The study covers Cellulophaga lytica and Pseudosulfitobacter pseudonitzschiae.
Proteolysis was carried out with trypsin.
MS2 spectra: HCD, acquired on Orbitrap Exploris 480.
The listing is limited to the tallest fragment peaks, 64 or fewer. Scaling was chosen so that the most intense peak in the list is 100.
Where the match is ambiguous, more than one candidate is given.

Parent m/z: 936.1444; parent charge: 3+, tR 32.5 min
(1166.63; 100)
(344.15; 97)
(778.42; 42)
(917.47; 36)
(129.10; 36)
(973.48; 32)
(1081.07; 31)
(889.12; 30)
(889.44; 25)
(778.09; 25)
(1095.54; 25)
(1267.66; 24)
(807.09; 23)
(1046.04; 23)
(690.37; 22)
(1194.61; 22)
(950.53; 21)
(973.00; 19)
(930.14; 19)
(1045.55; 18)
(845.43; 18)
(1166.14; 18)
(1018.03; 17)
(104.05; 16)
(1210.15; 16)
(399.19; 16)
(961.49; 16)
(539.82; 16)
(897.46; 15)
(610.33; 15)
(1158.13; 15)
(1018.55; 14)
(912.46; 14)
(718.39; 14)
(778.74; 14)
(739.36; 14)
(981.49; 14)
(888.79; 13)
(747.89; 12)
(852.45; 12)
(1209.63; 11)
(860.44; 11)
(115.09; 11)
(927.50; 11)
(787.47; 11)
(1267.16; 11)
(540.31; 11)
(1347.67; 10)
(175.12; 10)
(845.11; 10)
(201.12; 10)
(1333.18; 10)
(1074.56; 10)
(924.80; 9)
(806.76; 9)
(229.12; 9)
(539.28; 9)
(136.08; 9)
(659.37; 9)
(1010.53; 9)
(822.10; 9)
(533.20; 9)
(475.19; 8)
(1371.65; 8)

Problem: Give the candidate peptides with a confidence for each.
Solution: LDDMPSILEKNDIKVNEIEAYQTK (confidence 0.99)

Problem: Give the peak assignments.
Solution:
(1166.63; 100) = y20(2+)
(344.15; 97) = b3
(778.42; 42) = ?
(917.47; 36) = ?
(129.10; 36) = y1-18
(973.48; 32) = ?
(1081.07; 31) = ?
(889.12; 30) = ?
(889.44; 25) = ?
(778.09; 25) = ?
(1095.54; 25) = y9
(1267.66; 24) = ?
(807.09; 23) = ?
(1046.04; 23) = ?
(690.37; 22) = ?
(1194.61; 22) = y10
(950.53; 21) = ?
(973.00; 19) = ?
(930.14; 19) = parent-18(3+)
(1045.55; 18) = ?
(845.43; 18) = ?
(1166.14; 18) = ?
(1018.03; 17) = y17(2+)
(104.05; 16) = imm M
(1210.15; 16) = ?
(399.19; 16) = ?
(961.49; 16) = y16(2+)
(539.82; 16) = ?
(897.46; 15) = ?
(610.33; 15) = y5
(1158.13; 15) = y20-17(2+)
(1018.55; 14) = ?
(912.46; 14) = ?
(718.39; 14) = y12(2+)
(778.74; 14) = ?
(739.36; 14) = y6
(981.49; 14) = y8
(888.79; 13) = ?
(747.89; 12) = ?
(852.45; 12) = y7
(1209.63; 11) = ?
(860.44; 11) = ?
(115.09; 11) = ?
(927.50; 11) = ?
(787.47; 11) = ?
(1267.16; 11) = ?
(540.31; 11) = ?
(1347.67; 10) = ?
(175.12; 10) = ?
(845.11; 10) = ?
(201.12; 10) = a2
(1333.18; 10) = ?
(1074.56; 10) = y18(2+)
(924.80; 9) = ?
(806.76; 9) = ?
(229.12; 9) = b2
(539.28; 9) = y4
(136.08; 9) = imm Y
(659.37; 9) = ?
(1010.53; 9) = ?
(822.10; 9) = ?
(533.20; 9) = ?
(475.19; 8) = b4
(1371.65; 8) = b12

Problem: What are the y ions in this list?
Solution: y4, y5, y6, y7, y8, y9, y10, y12, y16, y17, y18 and y20.

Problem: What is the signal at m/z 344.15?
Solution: For m/z 344.15, the assignment is b3: the first 3 residues (LDD), charge 1+.

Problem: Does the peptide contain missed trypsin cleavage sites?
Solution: 2 missed: after K10 and K14.

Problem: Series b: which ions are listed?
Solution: b2, b3, b4 and b12.